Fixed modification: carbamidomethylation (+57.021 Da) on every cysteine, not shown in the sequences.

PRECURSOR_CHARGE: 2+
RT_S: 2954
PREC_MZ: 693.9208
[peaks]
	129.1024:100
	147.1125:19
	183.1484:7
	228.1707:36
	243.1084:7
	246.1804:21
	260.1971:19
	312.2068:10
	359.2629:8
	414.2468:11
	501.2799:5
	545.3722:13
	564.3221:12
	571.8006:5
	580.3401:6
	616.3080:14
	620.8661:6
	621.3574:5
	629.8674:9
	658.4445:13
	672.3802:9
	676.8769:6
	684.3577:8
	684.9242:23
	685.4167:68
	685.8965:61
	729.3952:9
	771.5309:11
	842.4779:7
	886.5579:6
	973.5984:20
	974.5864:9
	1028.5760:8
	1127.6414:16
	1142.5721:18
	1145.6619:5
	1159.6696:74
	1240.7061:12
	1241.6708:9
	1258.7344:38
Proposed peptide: KVWSDIISVVIK
Chance of being right: 0.99
PTMs: none; Formula: C66H111N15O17; Calculated monoisotopic mass: 1385.8282 Da; Explained intensity: 76%; Measured neutral mass: 1385.827 Da; Order not fixed by the main ion series: S8-V9
Matched peaks:
y1-H2O 129.1024
y1 147.1125
b2 228.1707
y2 260.1971
y3 359.2629
b3 414.2468
b4 501.2799
y5 545.3722
b10++ 564.3221
y10++ 580.3401
b5 616.3080
b11++ 620.8661
y11-NH3++ 621.3574
y11++ 629.8674
y6 658.4445
prec-H2O++ 684.9242
prec-NH3++ 685.4167
b6 729.3952
y7 771.5309
b7 842.4779
y8 886.5579
y9 973.5984
b9 1028.5760
b10 1127.6414
y10 1159.6696
b11 1240.7061
y11 1258.7344

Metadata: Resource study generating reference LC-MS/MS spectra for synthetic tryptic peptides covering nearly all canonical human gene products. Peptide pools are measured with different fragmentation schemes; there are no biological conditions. Sample conditions: run type: standard. Which fragmentation method? HCD. The peptides are synthetic standards.